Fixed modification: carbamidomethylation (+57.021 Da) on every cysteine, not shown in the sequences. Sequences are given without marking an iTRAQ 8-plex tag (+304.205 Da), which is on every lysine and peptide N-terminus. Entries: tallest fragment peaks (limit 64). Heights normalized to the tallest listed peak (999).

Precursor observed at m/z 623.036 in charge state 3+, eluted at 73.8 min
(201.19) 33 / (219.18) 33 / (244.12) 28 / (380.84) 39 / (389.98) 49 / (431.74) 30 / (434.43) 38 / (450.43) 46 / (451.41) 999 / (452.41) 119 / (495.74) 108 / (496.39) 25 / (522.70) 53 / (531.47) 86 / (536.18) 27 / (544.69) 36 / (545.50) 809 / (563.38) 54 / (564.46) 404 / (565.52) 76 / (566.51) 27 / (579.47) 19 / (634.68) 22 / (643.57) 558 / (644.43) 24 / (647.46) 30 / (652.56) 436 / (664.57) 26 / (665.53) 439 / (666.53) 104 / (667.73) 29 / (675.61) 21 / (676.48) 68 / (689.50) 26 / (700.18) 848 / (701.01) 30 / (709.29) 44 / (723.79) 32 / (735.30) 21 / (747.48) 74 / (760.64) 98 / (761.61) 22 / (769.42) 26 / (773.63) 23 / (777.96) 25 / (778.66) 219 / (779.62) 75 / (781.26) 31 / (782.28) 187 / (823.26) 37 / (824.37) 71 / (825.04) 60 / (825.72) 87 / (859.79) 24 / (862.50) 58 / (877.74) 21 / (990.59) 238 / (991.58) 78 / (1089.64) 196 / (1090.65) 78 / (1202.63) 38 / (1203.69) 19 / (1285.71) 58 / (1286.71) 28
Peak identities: 389.98 is y4(2+), 451.41 is y1, 452.41 is y1 13C, 495.74 is b6(2+), 545.50 is b7(2+), 563.38 is b2, 564.46 is y2, 565.52 is y2 13C, 643.57 is b9-H2O(2+), 647.46 is y3-H2O, 652.56 is b9(2+), 665.53 is y3, 666.53 is y3 13C, 676.48 is b3, 700.18 is b10-H2O(2+), 747.48 is b4, 760.64 is y4-H2O, 778.66 is y4, 779.62 is y4 13C, 862.50 is b5, 877.74 is y5, 990.59 is b6, 991.58 is b6 13C, 1089.64 is b7, 1090.65 is b7 13C, 1202.63 is b8, 1203.69 is b8 13C
Matches:
  EELADQVLTLK 0.99
Formula: C69[13C]14H143N19[15N]2O26; Monoisotopic mass: 1866.0924 Da; Share of listed intensity explained: 81%; Cleavages seen: 9 of 10; Neutral mass: 1866.086 Da

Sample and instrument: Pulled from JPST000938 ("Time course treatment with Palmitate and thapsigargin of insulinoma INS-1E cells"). Species sampled: Rattus rattus. Sample details: material: INS-1E insulinoma cells; strain: INS-1E. Digestion was done with trypsin. For these measurements the instrument was LTQ Orbitrap Velos and fragmentation was done by CID. Fragments were measured at unit resolution, so match them within 0.5 m/z.